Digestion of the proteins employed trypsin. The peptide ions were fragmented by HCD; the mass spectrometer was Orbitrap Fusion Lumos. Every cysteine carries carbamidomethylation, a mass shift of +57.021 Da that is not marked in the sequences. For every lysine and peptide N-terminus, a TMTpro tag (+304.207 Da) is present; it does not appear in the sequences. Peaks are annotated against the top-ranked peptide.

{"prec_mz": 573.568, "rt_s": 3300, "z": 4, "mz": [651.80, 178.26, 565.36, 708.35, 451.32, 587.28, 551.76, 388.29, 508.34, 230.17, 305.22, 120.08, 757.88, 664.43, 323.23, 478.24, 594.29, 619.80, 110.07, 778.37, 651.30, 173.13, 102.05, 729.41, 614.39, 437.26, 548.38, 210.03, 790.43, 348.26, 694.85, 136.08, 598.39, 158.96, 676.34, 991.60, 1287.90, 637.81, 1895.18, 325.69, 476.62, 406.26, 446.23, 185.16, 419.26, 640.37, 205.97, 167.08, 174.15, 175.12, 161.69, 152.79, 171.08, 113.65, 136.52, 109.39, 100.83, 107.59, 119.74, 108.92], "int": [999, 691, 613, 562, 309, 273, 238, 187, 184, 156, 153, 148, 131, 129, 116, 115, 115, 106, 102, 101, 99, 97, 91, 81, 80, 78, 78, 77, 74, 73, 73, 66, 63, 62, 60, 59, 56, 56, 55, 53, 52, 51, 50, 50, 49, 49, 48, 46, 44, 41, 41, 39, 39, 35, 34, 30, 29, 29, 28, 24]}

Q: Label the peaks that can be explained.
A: 451.32 (y1), 508.34 (y2), 565.36 (y3), 664.43 (y4), 406.26 (b1), 640.37 (b3), 478.24 (b6++), 551.76 (b7++), 587.28 (b8++), 651.80 (b9++), 708.35 (b10++), 757.88 (b11++), 102.05 (imm E), 110.07 (imm H), 305.22 (intact tag)

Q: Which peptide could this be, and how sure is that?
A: TPHAEDM(ox)AELVIVGGK
Est. probability: 99%

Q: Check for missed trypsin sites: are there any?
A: Zero missed sites.

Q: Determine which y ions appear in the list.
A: y1, y2, y3 and y4.

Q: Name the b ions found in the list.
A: b1, b3, b6, b7, b8, b9, b10 and b11.

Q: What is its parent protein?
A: Cadherin-13 (Cdh13, Q9WTR5), residues 100 to 115 (not unique: other genes encoding it, 2).